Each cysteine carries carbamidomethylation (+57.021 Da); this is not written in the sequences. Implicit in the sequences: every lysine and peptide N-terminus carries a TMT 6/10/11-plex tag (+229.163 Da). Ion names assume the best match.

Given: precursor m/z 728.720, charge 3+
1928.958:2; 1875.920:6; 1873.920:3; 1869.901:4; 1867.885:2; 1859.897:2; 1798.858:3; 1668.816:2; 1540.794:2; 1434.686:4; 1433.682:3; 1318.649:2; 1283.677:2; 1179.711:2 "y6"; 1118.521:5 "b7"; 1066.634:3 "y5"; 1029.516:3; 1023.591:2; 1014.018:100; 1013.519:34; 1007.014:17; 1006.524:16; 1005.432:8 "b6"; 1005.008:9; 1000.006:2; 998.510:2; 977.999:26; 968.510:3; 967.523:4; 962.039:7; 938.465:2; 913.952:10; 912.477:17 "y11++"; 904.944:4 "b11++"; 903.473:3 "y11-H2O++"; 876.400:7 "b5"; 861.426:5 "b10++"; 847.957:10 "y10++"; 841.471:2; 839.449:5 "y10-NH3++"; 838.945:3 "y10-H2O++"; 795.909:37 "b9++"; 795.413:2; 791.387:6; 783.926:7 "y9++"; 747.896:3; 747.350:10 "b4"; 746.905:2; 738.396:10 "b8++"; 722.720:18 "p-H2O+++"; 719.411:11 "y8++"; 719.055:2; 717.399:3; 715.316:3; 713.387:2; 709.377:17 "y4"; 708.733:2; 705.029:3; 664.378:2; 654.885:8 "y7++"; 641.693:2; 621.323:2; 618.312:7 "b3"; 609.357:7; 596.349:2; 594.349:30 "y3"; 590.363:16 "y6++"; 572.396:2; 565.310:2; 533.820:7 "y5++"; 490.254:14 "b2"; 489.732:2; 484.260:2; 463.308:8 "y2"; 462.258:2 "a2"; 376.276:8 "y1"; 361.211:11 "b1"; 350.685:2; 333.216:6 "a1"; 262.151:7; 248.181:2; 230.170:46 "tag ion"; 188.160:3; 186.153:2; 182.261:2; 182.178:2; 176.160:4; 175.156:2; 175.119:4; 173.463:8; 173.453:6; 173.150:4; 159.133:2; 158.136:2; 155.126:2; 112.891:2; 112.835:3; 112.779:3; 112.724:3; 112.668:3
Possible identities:
  MEQEEELKDMSK - 99%
Explained intensity: 47%; Bonds covered: 11 of 11; Protein: Cilia- and flagella-associated protein 45 (CFAP45, Q9UL16); Protein positions: 185-196

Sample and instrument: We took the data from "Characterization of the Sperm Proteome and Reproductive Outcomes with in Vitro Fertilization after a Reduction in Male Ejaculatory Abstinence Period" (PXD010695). The sample analysed here came from Homo sapiens. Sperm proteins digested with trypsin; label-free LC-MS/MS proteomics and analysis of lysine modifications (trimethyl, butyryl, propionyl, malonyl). Digested with trypsin. Measured on Orbitrap Fusion (HCD).